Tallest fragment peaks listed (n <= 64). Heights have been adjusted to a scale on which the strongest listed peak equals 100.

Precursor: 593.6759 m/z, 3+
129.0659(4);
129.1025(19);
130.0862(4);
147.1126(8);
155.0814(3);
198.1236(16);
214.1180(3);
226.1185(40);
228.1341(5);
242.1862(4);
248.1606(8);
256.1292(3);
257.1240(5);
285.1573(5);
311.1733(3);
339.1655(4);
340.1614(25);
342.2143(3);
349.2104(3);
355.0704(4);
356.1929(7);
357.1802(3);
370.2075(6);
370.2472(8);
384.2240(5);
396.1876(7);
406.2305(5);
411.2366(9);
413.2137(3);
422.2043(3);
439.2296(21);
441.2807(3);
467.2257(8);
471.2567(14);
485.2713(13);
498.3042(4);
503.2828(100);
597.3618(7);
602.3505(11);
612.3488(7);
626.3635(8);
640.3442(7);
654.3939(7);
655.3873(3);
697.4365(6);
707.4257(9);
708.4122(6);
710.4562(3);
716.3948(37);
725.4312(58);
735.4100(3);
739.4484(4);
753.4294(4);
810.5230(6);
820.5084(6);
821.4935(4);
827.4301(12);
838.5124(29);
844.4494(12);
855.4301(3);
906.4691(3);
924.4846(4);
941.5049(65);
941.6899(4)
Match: IKQVGAGAIPQNVPGTTK
Conf.: almost certain, 99%
Modified residues: none | Intensity explained: 83% | Bond coverage: 13 of 17 | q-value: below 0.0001 | Measured neutral mass: 1778.006 Da
Ion assignments: 147.1126 is y1 +K; 248.1606 is y2 +T; 349.2104 is y3 +T; 406.2305 is y4 +G; 503.2828 is y5 +P; 602.3505 is y6 +V; 716.3948 is y7 +N; 844.4494 is y8 +Q; 941.5049 is y9 +P; 471.2567 is y9^2+; 242.1862 is b2 +IK; 370.2472 is b3 +Q; 654.3939 is b7; 725.4312 is b8 +A; 838.5124 is b9 +I; 129.1025 is y1-H2O; 130.0862 is y1-NH3; 485.2713 is y5-H2O; 827.4301 is y8-NH3; 924.4846 is y9-NH3; 707.4257 is b8-H2O; 820.5084 is b9-H2O; 821.4935 is b9-NH3; 697.4365 is a8; 810.5230 is a9; 129.0659 is internal GA; 155.0814 is internal PG; 198.1236 is internal PQ-CO; 214.1180 is internal NV; 226.1185 is internal PQ; 228.1341 is internal QV; 256.1292 is internal PGT; 257.1240 is internal GAGA; 285.1573 is internal QVG; 311.1733 is internal NVP; 340.1614 is internal PQN; 356.1929 is internal QVGA; 357.1802 is internal PGTT; 439.2296 is internal PQNV

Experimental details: Organisms in this study: Leishmania tarentolae and Trypanosoma cruzi cruzi. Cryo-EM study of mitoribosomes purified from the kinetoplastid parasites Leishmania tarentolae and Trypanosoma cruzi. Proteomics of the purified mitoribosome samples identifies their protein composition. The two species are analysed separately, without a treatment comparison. The peptides result from digestion with trypsin. Spectra were recorded on Q Exactive using HCD fragmentation.